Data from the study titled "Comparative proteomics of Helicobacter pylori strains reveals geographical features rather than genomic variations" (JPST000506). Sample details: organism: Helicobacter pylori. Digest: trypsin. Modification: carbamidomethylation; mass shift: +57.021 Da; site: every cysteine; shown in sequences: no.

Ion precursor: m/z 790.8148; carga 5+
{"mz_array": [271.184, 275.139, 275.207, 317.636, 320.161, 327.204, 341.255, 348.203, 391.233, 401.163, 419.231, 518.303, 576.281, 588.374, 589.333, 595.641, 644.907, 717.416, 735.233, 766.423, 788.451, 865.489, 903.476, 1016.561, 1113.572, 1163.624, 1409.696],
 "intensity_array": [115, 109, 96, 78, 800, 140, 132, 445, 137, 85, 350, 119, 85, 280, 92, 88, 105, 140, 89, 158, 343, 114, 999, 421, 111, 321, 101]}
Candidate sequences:
* VAVVGYVVPHIPTWEASTPEHFAGLEFLDAEEALKK (confidence 60%)
Precursor neutral mass: 3949.038 Da
Matched peaks:
275.21: y_2
588.37: y_5
717.42: y_6
788.45: y_7
903.48: y_8
1016.56: y_9
1163.62: y_10
589.33: b_6
320.16: int VGY
327.20: int AVVG
348.20: int PHI
401.16: int AEEA
419.23: int VVGY